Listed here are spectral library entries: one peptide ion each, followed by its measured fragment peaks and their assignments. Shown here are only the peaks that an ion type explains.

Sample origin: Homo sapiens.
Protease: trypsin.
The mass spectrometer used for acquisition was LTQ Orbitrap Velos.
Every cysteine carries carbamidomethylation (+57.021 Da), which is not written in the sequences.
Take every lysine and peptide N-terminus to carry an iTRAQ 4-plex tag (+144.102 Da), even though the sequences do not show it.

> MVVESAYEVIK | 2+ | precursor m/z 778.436
102.055 41 immonium E
136.076 281 immonium Y
145.109 655 tag ion
171.150 37 int(VV-CO)
199.072 33 int(ES-H2O)
199.145 32 int(VV)
201.124 56 int(VE-CO)
207.113 47 int(AY-CO)
217.083 43 int(ES)
229.119 85 int(VE)
235.108 76 int(AY)
248.156 284 a1
265.119 35 int(YE-CO)
274.189 28 y1-NH3
276.151 652 b1
291.216 999 y1
293.114 140 int(YE)
322.142 29 int(SAY)
347.225 88 a2
364.152 56 int(AYE)
375.219 485 b2
392.184 45 int(YEV)
404.300 470 y2
446.293 108 a3
451.183 105 int(ESAY)
474.288 285 b3
503.369 217 y3
575.337 26 a4
603.331 183 b4
614.401 47 y4-H2O
632.412 89 y4
672.353 145 b5-H2O
690.364 91 b5
743.390 134 b6-H2O
761.401 50 b6
795.477 60 y5
Confidence: 99%

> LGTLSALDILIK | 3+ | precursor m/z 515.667
159.076 29 int(GT)
201.124 86 int(LS)
229.118 93 int(LD)
230.199 30 a1
258.192 46 b1
291.215 999 y1
300.155 42 int(ALD)
388.269 53 a3
398.253 54 b3-H2O
404.299 525 y2
416.264 52 b3
511.342 42 b4-H2O
517.384 397 y3
529.349 116 b4
598.368 246 b5-H2O
616.378 203 b5
630.473 62 y4
659.425 27 a6
669.407 224 b6-H2O
687.417 256 b6
745.495 77 y5
800.501 56 b7
915.526 387 b8
Confidence: 99%